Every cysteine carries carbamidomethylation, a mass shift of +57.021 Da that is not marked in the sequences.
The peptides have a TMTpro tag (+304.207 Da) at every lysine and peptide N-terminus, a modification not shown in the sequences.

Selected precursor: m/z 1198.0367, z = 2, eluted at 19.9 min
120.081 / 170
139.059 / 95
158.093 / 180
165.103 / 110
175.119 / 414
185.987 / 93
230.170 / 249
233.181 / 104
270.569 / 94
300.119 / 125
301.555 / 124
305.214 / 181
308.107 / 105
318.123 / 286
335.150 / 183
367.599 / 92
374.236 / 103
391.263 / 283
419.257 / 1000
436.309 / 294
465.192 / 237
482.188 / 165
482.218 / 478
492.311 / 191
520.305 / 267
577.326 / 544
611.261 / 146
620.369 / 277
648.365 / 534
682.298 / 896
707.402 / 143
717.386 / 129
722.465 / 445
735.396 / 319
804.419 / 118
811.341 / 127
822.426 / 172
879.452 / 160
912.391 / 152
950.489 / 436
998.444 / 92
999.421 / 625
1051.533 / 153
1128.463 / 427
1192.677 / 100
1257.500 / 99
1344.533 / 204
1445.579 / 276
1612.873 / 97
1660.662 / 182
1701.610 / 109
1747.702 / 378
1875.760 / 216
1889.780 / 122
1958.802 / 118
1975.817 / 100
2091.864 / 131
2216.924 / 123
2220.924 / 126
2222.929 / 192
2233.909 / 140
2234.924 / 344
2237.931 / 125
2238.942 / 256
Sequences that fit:
- NTGASSGATSEESTEAEFCR 0.99
Modifications: only the fixed ones | Chemical formula: C89[13C]7H152N26[15N]2O41S | Monoisotopic mass: 2394.0566 Da | Error: +0.9 ppm | Intensity explained: 72% | Backbone bonds with an ion: 19 of 19 | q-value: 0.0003 | Residues whose order the peaks leave open: none
Ions assigned:
ion	m/z
y1	175.119
y2	335.150
y3	482.218
y4	611.261
y5	682.298
y6	811.341
y7	912.391
y8	999.421
y9	1128.463
y10	1257.500
y11	1344.533
y12	1445.579
y15	1660.662
y16	1747.702
y18	1875.760
b1	419.257
b2	520.305
b3	577.326
b4	648.365
b5	735.396
b6	822.426
b7	879.452
b8	950.489
b9	1051.533
y1-NH3	158.093
y2-NH3	318.123
y3-NH3	465.192
y19-H2O	1958.802
b5-H2O	717.386
b6-H2O	804.419
a1	391.263
a2	492.311
a4	620.369
a5	707.402
internal-FC	308.107
imm. F	120.081
intact tag	305.214

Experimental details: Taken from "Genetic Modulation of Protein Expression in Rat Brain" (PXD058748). Sample: Rattus norvegicus. Sample details: material: whole brain. Protease for the digest: trypsin. Instrument: Orbitrap Fusion; fragmentation: HCD.